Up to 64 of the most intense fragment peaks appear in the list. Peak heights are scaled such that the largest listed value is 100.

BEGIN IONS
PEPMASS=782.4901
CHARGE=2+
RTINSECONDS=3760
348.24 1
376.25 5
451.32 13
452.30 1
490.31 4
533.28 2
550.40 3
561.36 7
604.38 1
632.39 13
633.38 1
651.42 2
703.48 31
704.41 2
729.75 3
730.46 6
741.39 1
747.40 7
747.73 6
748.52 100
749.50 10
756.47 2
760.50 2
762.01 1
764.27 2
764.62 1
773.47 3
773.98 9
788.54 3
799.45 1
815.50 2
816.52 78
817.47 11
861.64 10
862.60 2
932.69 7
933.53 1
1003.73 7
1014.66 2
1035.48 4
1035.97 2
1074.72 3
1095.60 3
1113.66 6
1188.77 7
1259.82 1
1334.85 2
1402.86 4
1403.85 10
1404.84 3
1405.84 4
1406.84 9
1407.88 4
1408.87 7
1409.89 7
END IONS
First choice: (tmtpro)-ANAAAIPTVK(tmtpro) [very strong]
Theoretical neutral mass: 1562.9641 Da
Precursor error: +1.0 ppm
Backbone bonds with an ion: 9 of 9
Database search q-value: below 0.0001
Neutral mass: 1562.966 Da
Stretches of unproven order: none
Marked peaks: 748.52: y4, 816.52: b6, 703.48: b5, 632.39: b4, 451.32: y1, 817.47: b6 M+1, 861.64: y5, 749.50: y4 M+1, 561.36: b3, 932.69: y6, 1188.77: y9, 1003.73: y7, 1113.66: b9, 730.46: y4-H2O, 376.25: b1, 490.31: b2, 1074.72: y8, 550.40: y2, 773.47: parent-H2O++, 788.54: a6, 1095.60: b9-H2O, 704.41: b5 M+1, 1014.66: b8, 651.42: y3, 862.60: y5 M+1, 799.45: b6-NH3, 452.30: y1 M+1, 933.53: y6 M+1, 348.24: a1

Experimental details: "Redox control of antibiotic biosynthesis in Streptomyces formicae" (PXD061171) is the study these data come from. The material is from Streptomyces formicae. Sample details: material: whole-cell biomass; medium: SFM agar; time: 5 days growth. Digestion: trypsin. The instrument was Orbitrap Eclipse, and the fragmentation method was CID. Expect fragment mass errors of up to 0.5 m/z.